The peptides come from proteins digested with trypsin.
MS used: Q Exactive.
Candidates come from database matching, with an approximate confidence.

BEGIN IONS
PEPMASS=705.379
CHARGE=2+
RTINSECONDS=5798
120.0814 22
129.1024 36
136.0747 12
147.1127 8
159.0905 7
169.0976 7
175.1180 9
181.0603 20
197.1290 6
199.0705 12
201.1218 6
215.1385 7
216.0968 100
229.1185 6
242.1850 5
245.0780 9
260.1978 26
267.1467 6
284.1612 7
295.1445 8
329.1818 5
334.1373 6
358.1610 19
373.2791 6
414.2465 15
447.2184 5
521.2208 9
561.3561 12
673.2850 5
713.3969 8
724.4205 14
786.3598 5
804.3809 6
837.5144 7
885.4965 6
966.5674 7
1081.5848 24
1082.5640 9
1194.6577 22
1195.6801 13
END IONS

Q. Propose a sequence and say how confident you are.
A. {"SQIDELYSTIKI": "99%"}

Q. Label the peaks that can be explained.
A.
imm(Y): 136.0747
int TI-H2O: 197.1290
b2-NH3: 199.0705
int ID-CO: 201.1218
int TI: 215.1385
b2: 216.0968
int ID: 229.1185
y2-H2O: 242.1850
int DE: 245.0780
y2: 260.1978
b3: 329.1818
int IDE: 358.1610
y3: 373.2791
int DELY: 521.2208
y5: 561.3561
y6: 724.4205
y7: 837.5144
y8: 966.5674
y9: 1081.5848
y10: 1194.6577